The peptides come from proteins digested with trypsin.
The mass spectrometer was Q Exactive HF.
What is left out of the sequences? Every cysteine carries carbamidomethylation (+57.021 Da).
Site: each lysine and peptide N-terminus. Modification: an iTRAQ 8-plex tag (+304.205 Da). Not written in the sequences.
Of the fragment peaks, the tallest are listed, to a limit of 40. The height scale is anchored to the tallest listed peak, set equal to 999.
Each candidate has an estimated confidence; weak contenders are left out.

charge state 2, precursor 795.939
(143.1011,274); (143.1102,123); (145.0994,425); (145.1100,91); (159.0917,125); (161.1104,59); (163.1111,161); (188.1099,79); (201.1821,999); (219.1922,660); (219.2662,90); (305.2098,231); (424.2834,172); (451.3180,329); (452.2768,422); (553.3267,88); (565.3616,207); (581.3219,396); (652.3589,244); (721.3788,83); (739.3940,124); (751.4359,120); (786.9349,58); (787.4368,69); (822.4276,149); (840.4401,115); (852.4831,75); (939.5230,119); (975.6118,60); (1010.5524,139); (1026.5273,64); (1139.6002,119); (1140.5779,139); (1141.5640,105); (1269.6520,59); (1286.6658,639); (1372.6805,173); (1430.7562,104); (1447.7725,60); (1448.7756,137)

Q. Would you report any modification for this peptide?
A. No modifications to list.

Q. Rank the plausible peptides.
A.
#1 FEASTWNK	high

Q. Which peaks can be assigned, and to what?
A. 159.09 = W immonium | 305.21 = whole tag | 424.28 = a1 | 451.32 = y1 | 452.28 = b1 | 553.33 = a2 | 565.36 = y2 | 581.32 = b2 | 652.36 = b3 | 721.38 = b4-18 | 739.39 = b4 | 751.44 = y3 | 786.93 = precursor-18^2 | 787.44 = precursor-17^2 | 822.43 = b5-18 | 840.44 = b5 | 852.48 = y4 | 939.52 = y5 | 1010.55 = y6 | 1026.53 = b6 | 1139.60 = y7 | 1140.58 = b7

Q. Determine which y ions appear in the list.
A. y1, y2, y3, y4, y5, y6 and y7.

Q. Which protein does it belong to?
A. Large ribosomal subunit protein eL14 (C7M84_017296, A0A423SKL5), residues 115 to 122.